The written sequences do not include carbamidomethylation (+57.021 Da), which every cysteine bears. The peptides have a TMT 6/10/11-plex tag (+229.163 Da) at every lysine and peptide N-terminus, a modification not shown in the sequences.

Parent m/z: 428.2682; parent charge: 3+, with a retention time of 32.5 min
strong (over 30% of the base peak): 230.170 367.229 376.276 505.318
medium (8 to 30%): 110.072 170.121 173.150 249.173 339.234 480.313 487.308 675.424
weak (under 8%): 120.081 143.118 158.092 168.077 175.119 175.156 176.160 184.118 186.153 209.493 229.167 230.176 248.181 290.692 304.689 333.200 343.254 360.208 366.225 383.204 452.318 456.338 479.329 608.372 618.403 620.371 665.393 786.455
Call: HIQGLEK (0.99)
Elemental formula: C52[13C]8H101N13[15N]2O15; Monoisotopic mass: 1281.7811 Da; Intensity explained: 77%; Cleavages seen: 6 of 6; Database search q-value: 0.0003; From protein: Eukaryotic translation initiation factor 2D (EIF2D, P41214); Position in protein: 570-576; Species: Homo sapiens; Neutral mass: 1281.783 Da; Stretches of unproven order: none
Explained peaks:
H immonium 110.072
b1^2 184.118
tag ion 230.170
b3^2 304.689
b4^2 333.200
a1 339.234
b1 367.229
y1 376.276
a2 452.318
b2 480.313
y2-H2O 487.308
y2 505.318
b3 608.372
y3 618.403
b4 665.393
y4 675.424
y5-NH3 786.455

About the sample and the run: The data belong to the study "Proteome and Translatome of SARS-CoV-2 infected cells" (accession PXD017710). Taxon: Homo sapiens. Conditions of this sample: run type: fraction series; material: cells; fraction: 5. Digestion enzyme: trypsin. How were the spectra acquired? On Q Exactive HF, using HCD.